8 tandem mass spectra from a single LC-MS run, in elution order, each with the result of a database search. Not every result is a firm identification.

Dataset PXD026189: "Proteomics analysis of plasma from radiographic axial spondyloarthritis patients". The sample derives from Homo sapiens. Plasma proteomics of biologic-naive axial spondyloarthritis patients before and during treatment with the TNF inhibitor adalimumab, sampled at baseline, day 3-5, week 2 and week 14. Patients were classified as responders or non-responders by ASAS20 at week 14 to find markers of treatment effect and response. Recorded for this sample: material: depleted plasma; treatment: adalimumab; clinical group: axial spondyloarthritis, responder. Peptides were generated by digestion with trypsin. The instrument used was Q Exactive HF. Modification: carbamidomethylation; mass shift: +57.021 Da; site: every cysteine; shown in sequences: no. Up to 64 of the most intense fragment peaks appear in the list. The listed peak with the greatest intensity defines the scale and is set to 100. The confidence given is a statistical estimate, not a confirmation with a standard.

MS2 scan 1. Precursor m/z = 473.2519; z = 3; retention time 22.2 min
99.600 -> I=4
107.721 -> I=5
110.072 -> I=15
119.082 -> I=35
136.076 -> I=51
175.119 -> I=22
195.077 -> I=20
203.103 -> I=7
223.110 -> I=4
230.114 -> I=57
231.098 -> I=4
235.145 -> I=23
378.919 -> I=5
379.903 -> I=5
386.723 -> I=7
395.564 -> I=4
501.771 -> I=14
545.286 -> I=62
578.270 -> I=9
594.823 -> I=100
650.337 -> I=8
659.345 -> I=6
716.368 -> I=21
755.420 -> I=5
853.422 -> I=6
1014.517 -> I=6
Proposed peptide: TQVSTQ[Deamidated]AEQLRR, 80%; TQVSTQAEQ[Deamidated]LRR, 5%
Fragment ions for the first candidate:
- y1+, 175.119
- y6++, 386.723
- y8++, 501.771
- y9++, 545.286
- y10++, 594.823
- b2+, 230.114
- y6-NH3+, 755.420
- y11-NH3++, 650.337
- internal-TQ[Deamidated]-CO, 203.103
- internal-TQ[Deamidated], 231.098

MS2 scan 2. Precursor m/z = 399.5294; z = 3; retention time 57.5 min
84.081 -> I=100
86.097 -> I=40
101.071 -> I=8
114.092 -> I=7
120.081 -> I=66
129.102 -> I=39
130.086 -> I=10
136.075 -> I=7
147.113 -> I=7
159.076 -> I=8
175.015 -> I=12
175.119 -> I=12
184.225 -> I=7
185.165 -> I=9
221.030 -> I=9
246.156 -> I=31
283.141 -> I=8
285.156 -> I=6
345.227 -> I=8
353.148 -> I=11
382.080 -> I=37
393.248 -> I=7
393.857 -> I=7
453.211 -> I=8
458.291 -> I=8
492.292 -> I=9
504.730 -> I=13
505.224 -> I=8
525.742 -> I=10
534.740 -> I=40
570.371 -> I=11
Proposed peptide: KYFIDFVAR and a calcium ion in place of two protons (+37.947 Da), position not fixed by the fragments, 90%
Fragment ions:
- y1+, 175.119
- y2+, 246.156
- y3+, 345.227
- y4+, 492.292
- y7++, 453.211
- y8++, 534.740
- b5++, 353.148
- y8-H2O++, 525.742
- p-NH3+++, 393.857
- imm(K-NH3), 84.081
- imm(L/I), 86.097
- imm(F), 120.081
- imm(Y), 136.075

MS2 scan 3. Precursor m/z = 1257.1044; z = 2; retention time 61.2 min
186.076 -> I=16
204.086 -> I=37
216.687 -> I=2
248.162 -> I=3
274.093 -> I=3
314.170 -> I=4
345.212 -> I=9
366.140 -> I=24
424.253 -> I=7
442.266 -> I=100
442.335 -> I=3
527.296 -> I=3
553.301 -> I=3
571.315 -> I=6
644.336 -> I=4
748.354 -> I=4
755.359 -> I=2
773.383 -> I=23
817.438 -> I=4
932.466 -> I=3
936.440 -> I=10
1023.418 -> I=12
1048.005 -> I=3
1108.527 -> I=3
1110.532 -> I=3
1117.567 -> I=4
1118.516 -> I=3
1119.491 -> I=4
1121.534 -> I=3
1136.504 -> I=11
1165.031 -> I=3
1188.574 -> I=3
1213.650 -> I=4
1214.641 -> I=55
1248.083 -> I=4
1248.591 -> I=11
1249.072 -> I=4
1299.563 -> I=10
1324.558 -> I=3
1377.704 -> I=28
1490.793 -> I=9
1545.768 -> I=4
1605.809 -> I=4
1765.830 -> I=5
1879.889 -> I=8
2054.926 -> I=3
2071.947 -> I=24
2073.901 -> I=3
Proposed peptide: IASFSQNCDIYPGKDFVQ[Deamidated]PPTK, 99%
Fragment ions:
- y2+, 248.162
- y3+, 345.212
- y4+, 442.266
- y5+, 571.315
- y7+, 817.438
- y8+, 932.466
- y10+, 1117.567
- y11+, 1214.641
- y12+, 1377.704
- y13+, 1490.793
- y14+, 1605.809
- y15+, 1765.830
- y16+, 1879.889
- y18++, 1048.005
- y19++, 1121.534
- y20++, 1165.031
- b7+, 748.354
- b9+, 1023.418
- b10+, 1136.504
- b11+, 1299.563
- b18+, 2071.947
- y4-H2O+, 424.253
- y5-H2O+, 553.301
- b10-NH3+, 1119.491
- b18-NH3+, 2054.926
- p-H2O++, 1248.083
- p-NH3++, 1248.591
- internal-PGKDFV, 644.336

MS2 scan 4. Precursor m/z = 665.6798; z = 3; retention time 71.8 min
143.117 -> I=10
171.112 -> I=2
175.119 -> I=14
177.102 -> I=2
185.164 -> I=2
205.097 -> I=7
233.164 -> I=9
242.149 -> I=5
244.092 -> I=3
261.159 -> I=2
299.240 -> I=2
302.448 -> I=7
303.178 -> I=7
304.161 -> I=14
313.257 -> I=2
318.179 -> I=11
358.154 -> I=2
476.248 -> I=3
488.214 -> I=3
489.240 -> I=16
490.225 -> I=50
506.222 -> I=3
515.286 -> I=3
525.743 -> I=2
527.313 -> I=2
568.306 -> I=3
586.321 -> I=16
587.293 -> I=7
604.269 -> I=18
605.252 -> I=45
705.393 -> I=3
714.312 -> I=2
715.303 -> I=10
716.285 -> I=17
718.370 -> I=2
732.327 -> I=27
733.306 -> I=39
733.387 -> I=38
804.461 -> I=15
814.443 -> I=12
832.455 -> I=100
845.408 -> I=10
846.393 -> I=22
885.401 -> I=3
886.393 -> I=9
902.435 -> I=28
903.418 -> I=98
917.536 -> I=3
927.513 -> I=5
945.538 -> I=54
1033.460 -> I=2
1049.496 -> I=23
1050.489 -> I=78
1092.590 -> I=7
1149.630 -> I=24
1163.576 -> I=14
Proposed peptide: KVEGTAFVIFGIQDGEQ[Deamidated]R, 95%
Fragment ions:
- y1+, 175.119
- y2+, 304.161
- y4+, 490.225
- y5+, 605.252
- y6+, 733.306
- y7+, 846.393
- y8+, 903.418
- y9+, 1050.489
- y9++, 525.743
- y10+, 1163.576
- b5+, 515.286
- b6+, 586.321
- b7+, 733.387
- b8+, 832.455
- b9+, 945.538
- b11+, 1149.630
- y6-H2O+, 715.303
- y6-NH3+, 716.285
- y6-H2O++, 358.154
- y8-H2O+, 885.401
- y8-NH3+, 886.393
- y9-NH3+, 1033.460
- b6-H2O+, 568.306
- b8-H2O+, 814.443
- b17-NH3++, 902.435
- a7+, 705.393
- a8+, 804.461
- internal-GI-CO, 143.117
- internal-GI, 171.112
- internal-FG-CO, 177.102
- internal-FG, 205.097
- internal-IF-CO, 233.164
- internal-IQ, 242.149
- internal-QD, 244.092
- internal-IF, 261.159
- internal-AFV, 318.179

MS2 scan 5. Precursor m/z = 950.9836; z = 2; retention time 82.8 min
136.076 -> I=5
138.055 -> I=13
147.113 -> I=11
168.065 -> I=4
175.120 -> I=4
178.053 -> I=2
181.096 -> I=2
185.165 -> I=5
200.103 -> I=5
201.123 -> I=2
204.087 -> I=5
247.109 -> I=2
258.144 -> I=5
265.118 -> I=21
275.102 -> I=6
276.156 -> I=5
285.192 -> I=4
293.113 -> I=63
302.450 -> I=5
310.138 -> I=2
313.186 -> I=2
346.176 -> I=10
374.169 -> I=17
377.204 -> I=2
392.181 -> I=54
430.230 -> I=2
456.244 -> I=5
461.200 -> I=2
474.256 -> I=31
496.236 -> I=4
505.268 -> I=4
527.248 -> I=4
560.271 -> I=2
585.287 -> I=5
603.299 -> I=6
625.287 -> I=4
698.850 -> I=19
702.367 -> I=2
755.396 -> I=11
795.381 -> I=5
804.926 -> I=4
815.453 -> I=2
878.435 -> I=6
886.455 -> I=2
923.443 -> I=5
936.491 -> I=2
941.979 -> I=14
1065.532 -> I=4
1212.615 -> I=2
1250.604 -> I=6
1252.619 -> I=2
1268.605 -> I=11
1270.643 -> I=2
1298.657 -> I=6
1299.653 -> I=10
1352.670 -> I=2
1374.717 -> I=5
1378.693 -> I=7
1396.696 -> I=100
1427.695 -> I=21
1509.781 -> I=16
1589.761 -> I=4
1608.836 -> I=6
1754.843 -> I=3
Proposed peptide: EYVLPSFEVIVEPTEK and a sodium ion in place of a proton (+21.982 Da), position not fixed by the fragments, 90%
Fragment ions:
- y1+, 147.113
- y2+, 276.156
- y3+, 377.204
- y4+, 474.256
- y5+, 603.299
- y6+, 702.367
- y7+, 815.453
- y9+, 1065.532
- y10+, 1212.615
- y11+, 1299.653
- y12+, 1396.696
- y12++, 698.850
- y13+, 1509.781
- y13++, 755.396
- y14+, 1608.836
- y14++, 804.926
- y15++, 886.455
- b2+, 293.113
- b3+, 392.181
- b4+, 505.268
- b11+, 1298.657
- b12+, 1427.695
- b15+, 1754.843
- y2-H2O+, 258.144
- y4-H2O+, 456.244
- y5-H2O+, 585.287
- y12-H2O+, 1378.693
- b2-H2O+, 275.102
- b3-H2O+, 374.169
- a2+, 265.118
- p-H2O++, 941.979
- imm(Y), 136.076

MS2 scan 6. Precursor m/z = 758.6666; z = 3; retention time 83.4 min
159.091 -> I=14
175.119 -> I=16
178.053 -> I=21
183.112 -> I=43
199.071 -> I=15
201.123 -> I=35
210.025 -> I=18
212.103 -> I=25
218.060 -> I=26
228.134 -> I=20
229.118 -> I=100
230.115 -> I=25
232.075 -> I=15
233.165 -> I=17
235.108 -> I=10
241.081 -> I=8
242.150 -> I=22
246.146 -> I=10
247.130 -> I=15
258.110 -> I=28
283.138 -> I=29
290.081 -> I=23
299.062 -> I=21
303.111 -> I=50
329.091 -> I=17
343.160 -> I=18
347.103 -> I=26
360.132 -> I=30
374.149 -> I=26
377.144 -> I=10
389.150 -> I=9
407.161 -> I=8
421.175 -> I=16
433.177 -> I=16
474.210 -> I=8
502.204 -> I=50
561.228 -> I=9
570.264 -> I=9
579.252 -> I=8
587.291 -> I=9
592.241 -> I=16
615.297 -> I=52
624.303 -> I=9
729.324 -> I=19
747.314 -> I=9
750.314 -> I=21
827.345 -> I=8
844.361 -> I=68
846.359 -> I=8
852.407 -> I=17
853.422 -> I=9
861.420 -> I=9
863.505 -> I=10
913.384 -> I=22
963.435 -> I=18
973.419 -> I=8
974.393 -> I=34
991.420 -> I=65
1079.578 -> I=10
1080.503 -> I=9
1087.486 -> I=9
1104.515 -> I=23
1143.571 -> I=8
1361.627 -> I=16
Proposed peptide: AACAQLNDFLQEYGTQGCQ[Deamidated]V, 70%; AACAQLNDFLQEYGTQ[Deamidated]GCQV, 25%
Fragment ions for the first candidate:
- y2+, 247.130
- y3+, 407.161
- y5+, 592.241
- y7+, 750.314
- y8+, 913.384
- b3+, 303.111
- b4+, 374.149
- b5+, 502.204
- b6+, 615.297
- b7+, 729.324
- b8+, 844.361
- b9+, 991.420
- b10+, 1104.515
- b12+, 1361.627
- y2-H2O+, 229.118
- y3-H2O+, 389.150
- b8-NH3+, 827.345
- b9-H2O+, 973.419
- b9-NH3+, 974.393
- b10-NH3+, 1087.486
- a9+, 963.435
- internal-LND, 343.160
- internal-GCQ[Deamidated], 347.103
- internal-CAQ, 360.132
- internal-NDF, 377.144
- internal-QEY, 421.175

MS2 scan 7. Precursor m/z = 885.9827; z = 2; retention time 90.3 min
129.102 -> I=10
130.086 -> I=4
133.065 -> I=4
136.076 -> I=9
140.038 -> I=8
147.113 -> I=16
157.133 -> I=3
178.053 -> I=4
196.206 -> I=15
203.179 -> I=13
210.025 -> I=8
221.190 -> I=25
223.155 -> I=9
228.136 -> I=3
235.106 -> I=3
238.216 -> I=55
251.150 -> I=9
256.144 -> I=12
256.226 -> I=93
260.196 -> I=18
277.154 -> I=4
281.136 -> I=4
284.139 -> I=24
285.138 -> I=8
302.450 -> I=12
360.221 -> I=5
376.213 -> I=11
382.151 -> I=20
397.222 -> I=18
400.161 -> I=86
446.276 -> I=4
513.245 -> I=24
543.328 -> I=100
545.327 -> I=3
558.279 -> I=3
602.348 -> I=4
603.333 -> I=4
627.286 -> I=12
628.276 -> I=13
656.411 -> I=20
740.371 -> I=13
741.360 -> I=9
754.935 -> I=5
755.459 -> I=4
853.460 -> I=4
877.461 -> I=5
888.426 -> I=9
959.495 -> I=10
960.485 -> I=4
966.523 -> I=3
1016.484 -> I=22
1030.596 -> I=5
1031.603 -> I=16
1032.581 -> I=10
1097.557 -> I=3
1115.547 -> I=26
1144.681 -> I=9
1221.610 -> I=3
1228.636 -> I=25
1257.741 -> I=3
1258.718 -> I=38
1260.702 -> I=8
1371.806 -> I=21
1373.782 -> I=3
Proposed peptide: DFHINLFQ[Deamidated]VLPWLK, 60%; DFHIN[Deamidated]LFQVLPWLK, 10%
Fragment ions for the first candidate:
- y1+, 147.113
- y2+, 260.196
- y3+, 446.276
- y4+, 543.328
- y5+, 656.411
- y9+, 1144.681
- y10+, 1258.718
- y11+, 1371.806
- y12++, 754.935
- b3+, 400.161
- b4+, 513.245
- b5+, 627.286
- b6+, 740.371
- b8+, 1016.484
- b9+, 1115.547
- b9++, 558.279
- b10+, 1228.636
- y1-H2O+, 129.102
- y1-NH3+, 130.086
- b3-H2O+, 382.151
- a2+, 235.106
- p-NH3++, 877.461
- internal-HI-CO, 223.155
- internal-IN, 228.136
- internal-HI, 251.150
- internal-PW-CO, 256.144
- internal-PW, 284.139
- internal-LPW, 397.222

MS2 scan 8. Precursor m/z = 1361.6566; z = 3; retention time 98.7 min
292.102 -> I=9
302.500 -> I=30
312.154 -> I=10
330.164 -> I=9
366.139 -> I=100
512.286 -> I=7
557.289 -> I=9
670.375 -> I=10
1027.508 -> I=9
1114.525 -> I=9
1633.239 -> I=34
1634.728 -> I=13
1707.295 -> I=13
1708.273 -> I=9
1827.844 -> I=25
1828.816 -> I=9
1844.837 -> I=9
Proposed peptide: IDTINLFPATLFDAYM[Oxidation]VAQNPGEWMLSCQNLN[Deamidated]HLK with an M+1 precursor, 60%
Fragment ions:
- y4+, 512.286
- y8+, 1027.508
- y9+, 1114.525
- y15+, 1827.844
- y28++, 1633.239
- b3+, 330.164
- b5+, 557.289
- b6+, 670.375
- b3-H2O+, 312.154